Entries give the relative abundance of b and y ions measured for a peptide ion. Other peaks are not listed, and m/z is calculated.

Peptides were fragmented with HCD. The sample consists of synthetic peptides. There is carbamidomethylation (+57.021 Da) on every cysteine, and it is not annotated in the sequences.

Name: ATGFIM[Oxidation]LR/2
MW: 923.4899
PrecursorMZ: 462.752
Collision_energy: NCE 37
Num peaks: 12
173.0921 58 b2
175.1190 48 y1
230.1135 3 b3
274.6649 12 y4²⁺
288.2030 33 y2
348.1991 6 y5²⁺
435.2384 79 y3
490.2660 3 b5
548.3225 100 y4
695.3909 27 y5
752.4124 70 y6
853.4600 3 y7

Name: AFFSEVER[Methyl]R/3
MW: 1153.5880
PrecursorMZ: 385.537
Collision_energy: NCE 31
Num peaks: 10
173.1215 12 y2²⁺
175.1190 11 y1
219.1128 7 b2
287.1770 10 y4²⁺
345.2357 6 y2
351.6983 4 y5²⁺
395.2143 33 y6²⁺
468.7485 100 y7²⁺
542.2827 20 y8²⁺
789.4213 2 y6

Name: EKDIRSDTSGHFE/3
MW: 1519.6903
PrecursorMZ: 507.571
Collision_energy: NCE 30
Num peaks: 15
148.0604 63 y1
295.1288 63 y2
365.1981 8 b6²⁺
373.1718 11 b3
432.1878 6 y3
486.2558 8 b4
518.2281 24 y9²⁺
545.2622 9 b10²⁺
574.7702 67 y10²⁺
576.2413 12 y5
613.7916 33 b11²⁺
632.2836 100 y11²⁺
677.2889 11 y6
696.3311 8 y12²⁺
1089.5171 5 b10

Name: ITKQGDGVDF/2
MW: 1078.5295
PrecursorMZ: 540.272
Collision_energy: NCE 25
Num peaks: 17
166.0863 46 y1
215.1390 38 b2
281.1132 100 y2
343.2340 3 b3
400.2191 3 b8²⁺
437.2031 1 y4
457.7325 68 b9²⁺
471.2926 7 b4
483.7300 6 y9²⁺
528.3140 3 b5
609.2515 4 y6
643.3409 10 b6
737.3101 9 y7
799.4308 51 b8
865.4050 71 y8
914.4578 40 b9
966.4527 59 y9

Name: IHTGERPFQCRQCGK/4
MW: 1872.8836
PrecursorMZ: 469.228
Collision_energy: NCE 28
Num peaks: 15
147.1128 2 y1
251.1503 19 b2
352.1979 2 b3
364.1649 1 y3
446.2169 2 y10³⁺
489.2311 1 y11³⁺
508.2383 9 y12³⁺
541.9208 100 y13³⁺
542.2448 78 y8²⁺
557.5928 1 b13³⁺
576.6000 5 b14³⁺
587.6071 39 y14³⁺
590.7711 5 y9²⁺
761.8537 5 y12²⁺
812.3776 4 y13²⁺

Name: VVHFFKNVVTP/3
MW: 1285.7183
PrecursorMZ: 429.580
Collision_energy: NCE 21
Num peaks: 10
116.0706 100 y1
199.1441 5 b2
217.1183 23 y2
336.2030 10 b3
483.2714 5 b4
486.2767 18 b8²⁺
535.8109 27 b9²⁺
586.3348 34 b10²⁺
630.3398 5 b5
758.4348 3 b6

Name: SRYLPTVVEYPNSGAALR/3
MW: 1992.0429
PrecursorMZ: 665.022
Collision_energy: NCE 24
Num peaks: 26
175.1190 2 y1
288.2030 1 y2
359.2401 1 y3
393.2169 50 y8²⁺
409.2320 12 b7²⁺
458.7662 25 b8²⁺
474.7485 25 y9²⁺
487.2987 5 y5
520.2878 5 b4
523.2875 25 b9²⁺
539.2698 2 y10²⁺
574.3307 6 y6
588.8040 3 y11²⁺
604.8192 6 b10²⁺
653.3455 2 b11²⁺
688.3737 9 y7
718.3882 7 b6
753.8830 1 b13²⁺
785.4265 100 y8
817.4567 33 b7
916.5251 11 b8
948.4897 22 y9
1045.5676 40 b9
1077.5323 15 y10
1176.6007 3 y11
1208.6310 17 b10

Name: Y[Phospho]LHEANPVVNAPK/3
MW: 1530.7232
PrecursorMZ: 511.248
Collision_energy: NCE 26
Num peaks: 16
147.1128 3 y1
244.1656 14 y2
315.2027 5 y3
362.7213 59 y7²⁺
404.6549 12 b6²⁺
429.2456 12 y4
453.1813 13 b7²⁺
494.1799 3 b3
502.7155 3 b8²⁺
528.3140 94 y5
623.2225 7 b4
627.3824 17 y6
694.2596 15 b5
724.4352 22 y7
808.3026 100 b6
1004.4237 2 b8

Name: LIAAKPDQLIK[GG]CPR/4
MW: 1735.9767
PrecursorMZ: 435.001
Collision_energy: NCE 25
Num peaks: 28
175.1190 4 y1
216.6048 4 y3²⁺
227.1754 30 b2
272.1717 25 y2
298.2125 2 b3
337.6738 15 y4²⁺
369.2496 1 b4
394.2158 18 y5²⁺
419.2451 7 b8²⁺
432.2024 47 y3
450.7578 7 y6²⁺
456.9187 5 y10³⁺
475.7871 1 b9²⁺
480.5978 20 y11³⁺
504.2768 76 y12³⁺
514.7871 2 y7²⁺
541.9715 22 y13³⁺
620.8270 38 y9²⁺
674.3403 100 y4
684.8745 16 y10²⁺
720.3930 22 y11²⁺
755.9116 15 y12²⁺
787.4243 33 y5
837.4828 21 b8
900.5084 6 y6
950.5670 4 b9
1028.5670 1 y7
1240.6466 2 y9